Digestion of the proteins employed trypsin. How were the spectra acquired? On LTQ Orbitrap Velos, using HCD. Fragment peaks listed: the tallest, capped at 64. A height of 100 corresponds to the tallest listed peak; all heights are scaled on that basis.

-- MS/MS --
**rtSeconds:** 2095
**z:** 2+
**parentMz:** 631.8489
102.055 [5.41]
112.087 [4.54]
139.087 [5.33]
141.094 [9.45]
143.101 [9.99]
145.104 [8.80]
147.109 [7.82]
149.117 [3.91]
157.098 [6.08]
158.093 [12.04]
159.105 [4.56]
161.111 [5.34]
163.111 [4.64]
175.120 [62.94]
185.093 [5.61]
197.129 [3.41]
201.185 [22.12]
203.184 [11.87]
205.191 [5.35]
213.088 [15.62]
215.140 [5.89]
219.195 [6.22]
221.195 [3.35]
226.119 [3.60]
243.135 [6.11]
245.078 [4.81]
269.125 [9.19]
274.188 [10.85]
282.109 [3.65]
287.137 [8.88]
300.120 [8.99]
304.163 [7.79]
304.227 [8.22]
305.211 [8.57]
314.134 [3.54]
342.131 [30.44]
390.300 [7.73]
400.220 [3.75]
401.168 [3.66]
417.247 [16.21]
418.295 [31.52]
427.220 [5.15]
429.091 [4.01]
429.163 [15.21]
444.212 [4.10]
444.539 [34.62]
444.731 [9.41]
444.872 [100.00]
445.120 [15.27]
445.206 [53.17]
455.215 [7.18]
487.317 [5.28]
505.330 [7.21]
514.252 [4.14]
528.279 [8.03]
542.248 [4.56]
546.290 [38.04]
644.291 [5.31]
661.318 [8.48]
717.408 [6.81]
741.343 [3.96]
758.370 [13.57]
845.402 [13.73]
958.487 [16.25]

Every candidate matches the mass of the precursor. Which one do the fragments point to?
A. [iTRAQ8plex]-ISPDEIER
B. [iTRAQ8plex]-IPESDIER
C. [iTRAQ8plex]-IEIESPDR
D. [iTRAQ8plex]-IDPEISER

It is A, [iTRAQ8plex]-ISPDEIER.

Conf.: high
Explained peaks: 102.06 imm E; 112.09 imm R-NH3; 158.09 y1-NH3; 175.12 y1; 282.11 internal SPD-H2O; 287.14 y2-NH3; 300.12 internal SPD; 304.16 y2; 305.21 tag ion; 342.13 internal PDE; 390.30 a1; 400.22 y3-NH3; 417.25 y3; 418.30 b1; 429.16 internal SPDE; 455.22 internal PDEI; 487.32 b2-H2O; 505.33 b2; 528.28 y4-H2O; 546.29 y4; 644.29 y5-NH3; 661.32 y5; 717.41 b4; 741.34 y6-NH3; 758.37 y6; 845.40 y7